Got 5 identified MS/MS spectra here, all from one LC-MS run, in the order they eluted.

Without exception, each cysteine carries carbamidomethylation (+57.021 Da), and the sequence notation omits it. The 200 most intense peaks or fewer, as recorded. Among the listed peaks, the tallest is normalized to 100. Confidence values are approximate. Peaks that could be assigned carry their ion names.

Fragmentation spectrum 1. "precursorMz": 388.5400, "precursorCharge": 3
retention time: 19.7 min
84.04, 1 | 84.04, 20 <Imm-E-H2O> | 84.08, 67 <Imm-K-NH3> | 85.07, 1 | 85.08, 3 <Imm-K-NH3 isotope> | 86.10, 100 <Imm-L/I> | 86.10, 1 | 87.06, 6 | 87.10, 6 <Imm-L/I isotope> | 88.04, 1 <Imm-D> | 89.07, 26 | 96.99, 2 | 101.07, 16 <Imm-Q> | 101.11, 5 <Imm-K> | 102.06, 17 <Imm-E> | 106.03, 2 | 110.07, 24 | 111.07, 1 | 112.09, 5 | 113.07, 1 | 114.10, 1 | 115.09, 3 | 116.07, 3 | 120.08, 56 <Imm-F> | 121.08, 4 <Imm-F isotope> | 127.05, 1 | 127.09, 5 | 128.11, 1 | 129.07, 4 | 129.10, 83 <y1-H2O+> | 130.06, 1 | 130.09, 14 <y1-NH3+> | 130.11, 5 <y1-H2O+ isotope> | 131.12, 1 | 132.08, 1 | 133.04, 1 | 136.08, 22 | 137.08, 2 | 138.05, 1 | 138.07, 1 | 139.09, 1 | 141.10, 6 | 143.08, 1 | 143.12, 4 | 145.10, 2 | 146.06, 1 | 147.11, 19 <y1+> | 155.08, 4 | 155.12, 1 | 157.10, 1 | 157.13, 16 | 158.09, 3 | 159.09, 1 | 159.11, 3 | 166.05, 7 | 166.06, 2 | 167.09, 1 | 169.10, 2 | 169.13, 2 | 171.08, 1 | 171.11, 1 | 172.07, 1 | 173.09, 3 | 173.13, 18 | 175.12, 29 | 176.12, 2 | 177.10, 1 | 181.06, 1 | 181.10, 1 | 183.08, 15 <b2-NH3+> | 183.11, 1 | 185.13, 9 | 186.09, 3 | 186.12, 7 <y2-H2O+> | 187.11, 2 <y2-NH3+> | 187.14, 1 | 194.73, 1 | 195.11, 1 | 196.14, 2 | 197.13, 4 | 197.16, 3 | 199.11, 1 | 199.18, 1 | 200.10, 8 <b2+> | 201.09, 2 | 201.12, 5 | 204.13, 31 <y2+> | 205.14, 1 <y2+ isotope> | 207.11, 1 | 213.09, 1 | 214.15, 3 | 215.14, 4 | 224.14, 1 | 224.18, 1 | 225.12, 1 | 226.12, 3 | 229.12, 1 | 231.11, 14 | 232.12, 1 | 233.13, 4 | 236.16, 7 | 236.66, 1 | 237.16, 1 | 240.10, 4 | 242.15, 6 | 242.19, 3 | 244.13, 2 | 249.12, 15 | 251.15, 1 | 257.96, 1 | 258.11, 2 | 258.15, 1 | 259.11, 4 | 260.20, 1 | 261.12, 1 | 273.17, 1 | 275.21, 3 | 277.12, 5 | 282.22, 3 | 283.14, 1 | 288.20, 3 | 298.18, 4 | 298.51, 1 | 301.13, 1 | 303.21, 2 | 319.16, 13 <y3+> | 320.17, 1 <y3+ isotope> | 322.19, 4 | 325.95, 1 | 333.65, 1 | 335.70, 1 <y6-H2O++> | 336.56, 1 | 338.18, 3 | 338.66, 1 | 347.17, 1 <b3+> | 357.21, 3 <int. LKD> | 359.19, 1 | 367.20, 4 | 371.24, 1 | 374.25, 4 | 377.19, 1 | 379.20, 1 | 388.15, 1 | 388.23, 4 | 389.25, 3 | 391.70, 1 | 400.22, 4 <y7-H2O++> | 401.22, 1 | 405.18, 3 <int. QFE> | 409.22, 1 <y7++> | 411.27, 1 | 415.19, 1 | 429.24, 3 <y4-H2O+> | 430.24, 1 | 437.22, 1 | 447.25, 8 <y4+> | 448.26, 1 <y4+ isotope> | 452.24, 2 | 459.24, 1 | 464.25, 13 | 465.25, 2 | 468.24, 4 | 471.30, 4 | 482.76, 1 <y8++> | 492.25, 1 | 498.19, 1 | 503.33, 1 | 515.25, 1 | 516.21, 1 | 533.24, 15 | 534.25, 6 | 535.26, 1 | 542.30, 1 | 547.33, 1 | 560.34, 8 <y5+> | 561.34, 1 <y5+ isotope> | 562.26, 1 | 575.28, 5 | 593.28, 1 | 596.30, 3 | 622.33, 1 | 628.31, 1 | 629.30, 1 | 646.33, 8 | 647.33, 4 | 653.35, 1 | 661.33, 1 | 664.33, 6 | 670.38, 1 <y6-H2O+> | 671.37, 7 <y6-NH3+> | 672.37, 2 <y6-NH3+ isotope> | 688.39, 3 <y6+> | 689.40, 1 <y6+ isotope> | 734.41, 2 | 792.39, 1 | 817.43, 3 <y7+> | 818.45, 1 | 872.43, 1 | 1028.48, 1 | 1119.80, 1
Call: AQFEQLKDGK [0.99]

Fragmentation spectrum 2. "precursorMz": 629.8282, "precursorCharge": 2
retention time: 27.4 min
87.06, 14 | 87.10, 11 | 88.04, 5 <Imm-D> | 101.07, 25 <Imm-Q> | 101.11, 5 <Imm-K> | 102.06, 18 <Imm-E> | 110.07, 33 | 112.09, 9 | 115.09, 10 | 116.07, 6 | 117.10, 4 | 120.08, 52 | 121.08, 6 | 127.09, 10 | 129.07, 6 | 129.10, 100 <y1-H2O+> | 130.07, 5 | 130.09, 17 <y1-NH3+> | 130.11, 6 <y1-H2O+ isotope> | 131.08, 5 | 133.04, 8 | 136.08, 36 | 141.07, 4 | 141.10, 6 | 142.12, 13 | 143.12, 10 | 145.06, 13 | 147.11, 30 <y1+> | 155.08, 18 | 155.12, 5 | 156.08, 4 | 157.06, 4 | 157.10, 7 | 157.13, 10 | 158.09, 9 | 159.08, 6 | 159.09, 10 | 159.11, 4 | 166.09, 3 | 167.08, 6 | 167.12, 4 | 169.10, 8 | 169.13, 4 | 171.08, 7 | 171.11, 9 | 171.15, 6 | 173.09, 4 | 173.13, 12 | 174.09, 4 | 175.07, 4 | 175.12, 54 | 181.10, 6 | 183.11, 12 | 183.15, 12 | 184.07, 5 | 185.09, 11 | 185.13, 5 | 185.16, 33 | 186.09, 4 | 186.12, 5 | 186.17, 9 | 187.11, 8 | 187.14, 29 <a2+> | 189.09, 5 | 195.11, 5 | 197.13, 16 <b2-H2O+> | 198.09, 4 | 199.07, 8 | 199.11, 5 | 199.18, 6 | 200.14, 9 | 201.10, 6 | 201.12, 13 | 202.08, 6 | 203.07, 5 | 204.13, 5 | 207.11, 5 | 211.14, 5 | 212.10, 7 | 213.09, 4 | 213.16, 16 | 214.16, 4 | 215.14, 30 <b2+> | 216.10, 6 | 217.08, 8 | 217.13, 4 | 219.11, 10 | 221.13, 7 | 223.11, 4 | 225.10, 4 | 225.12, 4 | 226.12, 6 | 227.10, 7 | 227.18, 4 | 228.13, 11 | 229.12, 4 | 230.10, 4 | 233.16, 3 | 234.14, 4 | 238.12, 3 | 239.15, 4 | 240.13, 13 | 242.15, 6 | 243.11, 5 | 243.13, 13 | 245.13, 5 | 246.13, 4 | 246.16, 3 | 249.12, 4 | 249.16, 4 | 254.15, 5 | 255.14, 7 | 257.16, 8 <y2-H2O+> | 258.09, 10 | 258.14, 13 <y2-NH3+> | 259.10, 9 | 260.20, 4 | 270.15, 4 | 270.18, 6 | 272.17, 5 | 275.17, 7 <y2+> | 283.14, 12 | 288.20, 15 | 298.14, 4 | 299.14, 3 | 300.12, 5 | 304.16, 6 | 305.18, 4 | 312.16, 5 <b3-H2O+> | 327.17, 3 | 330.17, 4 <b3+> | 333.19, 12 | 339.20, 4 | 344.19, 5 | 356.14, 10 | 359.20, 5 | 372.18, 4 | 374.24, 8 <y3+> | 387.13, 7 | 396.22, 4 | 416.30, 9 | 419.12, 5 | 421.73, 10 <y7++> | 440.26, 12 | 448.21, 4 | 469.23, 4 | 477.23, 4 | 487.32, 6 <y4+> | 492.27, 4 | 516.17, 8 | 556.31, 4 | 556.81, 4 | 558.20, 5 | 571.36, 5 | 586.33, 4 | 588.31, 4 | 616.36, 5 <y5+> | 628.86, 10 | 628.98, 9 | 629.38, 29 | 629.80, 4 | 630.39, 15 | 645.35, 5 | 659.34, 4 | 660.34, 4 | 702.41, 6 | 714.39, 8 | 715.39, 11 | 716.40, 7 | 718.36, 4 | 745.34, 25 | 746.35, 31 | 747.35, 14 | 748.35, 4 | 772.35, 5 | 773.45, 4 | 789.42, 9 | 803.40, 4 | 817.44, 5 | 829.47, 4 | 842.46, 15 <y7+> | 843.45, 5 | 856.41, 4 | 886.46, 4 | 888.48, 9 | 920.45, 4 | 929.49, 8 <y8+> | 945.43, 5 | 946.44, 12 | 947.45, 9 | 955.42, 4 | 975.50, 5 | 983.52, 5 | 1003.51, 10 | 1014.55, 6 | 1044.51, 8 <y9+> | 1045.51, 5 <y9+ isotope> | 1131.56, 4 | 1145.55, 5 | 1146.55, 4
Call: ITDSPEEIVQK [0.99]

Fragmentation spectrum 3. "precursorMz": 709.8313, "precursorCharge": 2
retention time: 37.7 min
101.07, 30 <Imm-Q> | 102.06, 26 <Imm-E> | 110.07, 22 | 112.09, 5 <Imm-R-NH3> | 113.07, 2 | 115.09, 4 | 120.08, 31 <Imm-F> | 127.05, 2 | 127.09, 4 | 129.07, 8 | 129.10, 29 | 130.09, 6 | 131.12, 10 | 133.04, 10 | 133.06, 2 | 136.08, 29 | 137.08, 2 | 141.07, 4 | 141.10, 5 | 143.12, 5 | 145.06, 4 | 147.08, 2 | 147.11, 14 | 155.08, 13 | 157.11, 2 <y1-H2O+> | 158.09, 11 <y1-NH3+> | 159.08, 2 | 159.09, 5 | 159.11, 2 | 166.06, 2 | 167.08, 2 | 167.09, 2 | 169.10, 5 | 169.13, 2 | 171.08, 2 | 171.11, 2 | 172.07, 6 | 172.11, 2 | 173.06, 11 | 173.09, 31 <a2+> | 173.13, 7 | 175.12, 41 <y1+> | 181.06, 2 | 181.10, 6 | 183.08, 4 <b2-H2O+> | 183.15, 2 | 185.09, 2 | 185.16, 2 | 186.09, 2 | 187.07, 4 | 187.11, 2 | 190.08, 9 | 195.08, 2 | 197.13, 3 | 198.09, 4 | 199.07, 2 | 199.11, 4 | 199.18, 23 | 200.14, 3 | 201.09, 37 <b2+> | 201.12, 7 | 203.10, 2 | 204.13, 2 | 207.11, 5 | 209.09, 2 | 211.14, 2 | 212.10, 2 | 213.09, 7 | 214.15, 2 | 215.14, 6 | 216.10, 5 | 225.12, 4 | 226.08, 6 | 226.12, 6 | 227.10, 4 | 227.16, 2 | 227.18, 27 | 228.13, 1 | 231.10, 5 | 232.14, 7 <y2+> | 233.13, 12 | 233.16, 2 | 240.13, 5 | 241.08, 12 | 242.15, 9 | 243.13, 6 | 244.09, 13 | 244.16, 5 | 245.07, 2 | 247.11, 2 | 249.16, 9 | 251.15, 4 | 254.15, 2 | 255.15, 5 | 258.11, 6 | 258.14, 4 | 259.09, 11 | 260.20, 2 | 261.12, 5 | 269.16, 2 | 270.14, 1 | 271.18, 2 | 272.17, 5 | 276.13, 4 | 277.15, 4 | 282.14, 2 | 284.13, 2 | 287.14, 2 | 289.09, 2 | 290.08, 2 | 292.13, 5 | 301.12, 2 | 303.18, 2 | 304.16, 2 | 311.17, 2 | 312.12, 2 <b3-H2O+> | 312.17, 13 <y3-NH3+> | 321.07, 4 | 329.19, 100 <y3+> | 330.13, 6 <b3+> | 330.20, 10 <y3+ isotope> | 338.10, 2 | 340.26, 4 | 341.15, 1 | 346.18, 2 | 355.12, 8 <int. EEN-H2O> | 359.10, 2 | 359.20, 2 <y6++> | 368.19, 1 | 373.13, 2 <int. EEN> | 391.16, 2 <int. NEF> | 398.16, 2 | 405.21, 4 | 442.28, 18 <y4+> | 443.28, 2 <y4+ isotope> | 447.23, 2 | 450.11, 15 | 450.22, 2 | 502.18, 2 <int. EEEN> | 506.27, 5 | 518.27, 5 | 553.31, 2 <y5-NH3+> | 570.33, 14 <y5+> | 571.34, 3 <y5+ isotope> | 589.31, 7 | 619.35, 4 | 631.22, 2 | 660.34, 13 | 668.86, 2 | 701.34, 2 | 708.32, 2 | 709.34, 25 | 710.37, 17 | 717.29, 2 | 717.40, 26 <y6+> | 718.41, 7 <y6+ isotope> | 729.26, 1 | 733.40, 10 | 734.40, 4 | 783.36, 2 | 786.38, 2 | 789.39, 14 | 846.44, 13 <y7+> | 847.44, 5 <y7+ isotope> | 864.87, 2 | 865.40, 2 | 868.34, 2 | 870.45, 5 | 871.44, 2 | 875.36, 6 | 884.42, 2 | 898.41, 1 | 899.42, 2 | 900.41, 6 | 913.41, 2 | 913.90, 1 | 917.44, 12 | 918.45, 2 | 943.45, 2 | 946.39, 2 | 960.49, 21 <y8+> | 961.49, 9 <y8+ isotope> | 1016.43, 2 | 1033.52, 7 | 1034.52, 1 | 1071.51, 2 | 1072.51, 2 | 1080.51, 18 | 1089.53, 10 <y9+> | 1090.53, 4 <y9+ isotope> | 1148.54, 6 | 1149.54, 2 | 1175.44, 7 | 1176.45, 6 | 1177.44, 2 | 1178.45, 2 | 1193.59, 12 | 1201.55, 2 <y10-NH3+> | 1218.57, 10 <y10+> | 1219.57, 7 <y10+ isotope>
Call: AEEENEFQIPGR [0.99]

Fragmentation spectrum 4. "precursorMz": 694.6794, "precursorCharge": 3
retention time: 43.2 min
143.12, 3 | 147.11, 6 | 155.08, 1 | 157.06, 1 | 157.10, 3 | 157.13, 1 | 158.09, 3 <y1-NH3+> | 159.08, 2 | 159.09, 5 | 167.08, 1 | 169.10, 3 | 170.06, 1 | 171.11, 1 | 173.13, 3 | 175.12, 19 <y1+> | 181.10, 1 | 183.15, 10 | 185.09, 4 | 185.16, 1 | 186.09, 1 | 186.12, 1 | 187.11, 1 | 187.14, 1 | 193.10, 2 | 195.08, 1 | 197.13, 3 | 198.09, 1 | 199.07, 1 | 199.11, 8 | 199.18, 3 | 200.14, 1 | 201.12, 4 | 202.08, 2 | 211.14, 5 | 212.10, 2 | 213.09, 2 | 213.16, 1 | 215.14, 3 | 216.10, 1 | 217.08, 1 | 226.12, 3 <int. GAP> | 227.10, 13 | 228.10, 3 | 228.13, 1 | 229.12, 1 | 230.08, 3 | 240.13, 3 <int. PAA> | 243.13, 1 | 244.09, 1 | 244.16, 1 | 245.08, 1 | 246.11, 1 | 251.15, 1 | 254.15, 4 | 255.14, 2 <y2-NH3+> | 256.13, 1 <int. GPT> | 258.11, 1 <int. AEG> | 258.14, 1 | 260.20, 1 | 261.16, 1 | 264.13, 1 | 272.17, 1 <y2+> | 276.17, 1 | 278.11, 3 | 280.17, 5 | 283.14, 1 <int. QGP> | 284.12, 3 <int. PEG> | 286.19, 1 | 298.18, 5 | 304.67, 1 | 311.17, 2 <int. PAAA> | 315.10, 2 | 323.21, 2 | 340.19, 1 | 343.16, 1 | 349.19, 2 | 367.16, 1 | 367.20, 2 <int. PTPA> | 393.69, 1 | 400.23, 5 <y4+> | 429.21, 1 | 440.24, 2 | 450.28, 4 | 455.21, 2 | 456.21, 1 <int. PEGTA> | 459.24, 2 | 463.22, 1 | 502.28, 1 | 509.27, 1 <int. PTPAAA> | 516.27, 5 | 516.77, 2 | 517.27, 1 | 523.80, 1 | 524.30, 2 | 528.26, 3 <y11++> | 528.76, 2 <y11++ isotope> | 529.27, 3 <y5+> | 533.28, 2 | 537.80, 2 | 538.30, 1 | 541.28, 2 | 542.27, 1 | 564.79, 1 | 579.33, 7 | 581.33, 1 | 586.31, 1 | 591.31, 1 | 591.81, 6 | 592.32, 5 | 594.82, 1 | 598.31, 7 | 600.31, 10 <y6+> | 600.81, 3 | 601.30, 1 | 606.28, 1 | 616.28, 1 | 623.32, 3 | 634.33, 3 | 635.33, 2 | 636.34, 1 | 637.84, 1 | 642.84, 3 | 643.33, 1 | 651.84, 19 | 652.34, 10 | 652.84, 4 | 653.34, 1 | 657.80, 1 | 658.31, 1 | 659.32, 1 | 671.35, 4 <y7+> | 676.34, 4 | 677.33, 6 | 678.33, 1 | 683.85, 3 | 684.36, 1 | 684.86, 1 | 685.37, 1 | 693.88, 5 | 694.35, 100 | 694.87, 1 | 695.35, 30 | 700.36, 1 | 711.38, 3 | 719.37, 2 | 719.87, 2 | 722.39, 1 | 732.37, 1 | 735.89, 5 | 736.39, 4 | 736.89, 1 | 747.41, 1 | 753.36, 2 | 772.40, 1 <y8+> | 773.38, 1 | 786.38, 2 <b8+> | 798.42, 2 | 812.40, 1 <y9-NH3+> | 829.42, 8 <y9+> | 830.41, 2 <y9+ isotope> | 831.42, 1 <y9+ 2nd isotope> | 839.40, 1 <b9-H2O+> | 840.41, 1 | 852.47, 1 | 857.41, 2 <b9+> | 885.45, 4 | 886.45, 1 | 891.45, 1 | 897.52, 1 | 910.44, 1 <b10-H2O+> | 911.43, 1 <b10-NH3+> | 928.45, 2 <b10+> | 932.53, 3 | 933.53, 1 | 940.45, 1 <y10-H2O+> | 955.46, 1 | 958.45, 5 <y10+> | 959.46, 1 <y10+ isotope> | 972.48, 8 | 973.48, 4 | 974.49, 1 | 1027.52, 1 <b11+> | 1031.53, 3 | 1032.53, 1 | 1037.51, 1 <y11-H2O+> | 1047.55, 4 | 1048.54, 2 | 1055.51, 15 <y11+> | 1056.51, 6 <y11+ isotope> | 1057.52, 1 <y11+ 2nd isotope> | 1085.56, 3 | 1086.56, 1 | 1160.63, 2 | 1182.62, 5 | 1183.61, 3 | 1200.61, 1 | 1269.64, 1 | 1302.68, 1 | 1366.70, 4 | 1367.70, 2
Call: FSQGPTPAAAVPEGTAAEGAPR [0.99]

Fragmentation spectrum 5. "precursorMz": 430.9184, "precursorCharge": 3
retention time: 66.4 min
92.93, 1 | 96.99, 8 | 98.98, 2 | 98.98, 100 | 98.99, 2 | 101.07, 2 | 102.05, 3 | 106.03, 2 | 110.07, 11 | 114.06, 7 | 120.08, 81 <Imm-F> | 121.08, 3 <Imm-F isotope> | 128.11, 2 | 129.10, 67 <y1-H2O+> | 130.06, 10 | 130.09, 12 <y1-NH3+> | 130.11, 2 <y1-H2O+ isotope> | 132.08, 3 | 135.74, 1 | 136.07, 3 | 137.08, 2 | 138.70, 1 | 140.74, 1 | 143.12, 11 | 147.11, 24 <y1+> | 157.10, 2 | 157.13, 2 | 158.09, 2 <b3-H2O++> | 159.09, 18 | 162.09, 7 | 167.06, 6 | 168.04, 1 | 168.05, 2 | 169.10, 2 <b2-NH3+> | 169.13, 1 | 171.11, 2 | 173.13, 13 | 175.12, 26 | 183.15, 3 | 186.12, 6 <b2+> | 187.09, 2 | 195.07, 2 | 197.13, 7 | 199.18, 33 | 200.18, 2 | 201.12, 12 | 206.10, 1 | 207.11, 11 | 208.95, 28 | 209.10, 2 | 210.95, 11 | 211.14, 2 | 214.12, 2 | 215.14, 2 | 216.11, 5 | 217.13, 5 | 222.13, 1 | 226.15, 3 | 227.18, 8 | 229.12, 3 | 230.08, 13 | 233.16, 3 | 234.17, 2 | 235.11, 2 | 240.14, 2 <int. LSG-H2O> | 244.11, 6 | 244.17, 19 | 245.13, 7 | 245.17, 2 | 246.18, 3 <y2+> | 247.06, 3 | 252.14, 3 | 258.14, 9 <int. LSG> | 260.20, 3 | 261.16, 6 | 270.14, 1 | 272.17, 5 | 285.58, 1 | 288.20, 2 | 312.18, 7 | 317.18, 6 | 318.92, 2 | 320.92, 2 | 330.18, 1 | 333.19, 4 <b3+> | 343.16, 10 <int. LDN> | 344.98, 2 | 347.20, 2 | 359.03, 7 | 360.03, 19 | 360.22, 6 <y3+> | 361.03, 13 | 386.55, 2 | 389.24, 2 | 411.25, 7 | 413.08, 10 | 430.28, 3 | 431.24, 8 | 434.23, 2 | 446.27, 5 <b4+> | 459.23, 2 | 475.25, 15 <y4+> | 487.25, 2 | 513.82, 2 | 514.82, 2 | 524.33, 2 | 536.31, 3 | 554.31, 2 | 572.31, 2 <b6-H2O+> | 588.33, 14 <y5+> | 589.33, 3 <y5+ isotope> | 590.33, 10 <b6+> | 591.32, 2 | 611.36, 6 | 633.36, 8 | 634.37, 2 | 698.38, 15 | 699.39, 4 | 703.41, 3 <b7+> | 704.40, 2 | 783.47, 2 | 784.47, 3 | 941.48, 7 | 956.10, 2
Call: KGFLSGLLDNVK [0.99]

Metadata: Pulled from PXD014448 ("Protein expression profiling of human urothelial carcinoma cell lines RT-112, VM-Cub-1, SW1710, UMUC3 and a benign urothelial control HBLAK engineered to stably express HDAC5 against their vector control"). The sample is from Homo sapiens. The sample: strain: UM-UC-3; material: cultured cells; genotype: empty vector control; health: urothelial carcinoma; medium: DMEM GlutaMAX with 10% fetal calf serum. Proteolysis was carried out with trypsin. MS2 spectra: HCD, acquired on Q Exactive.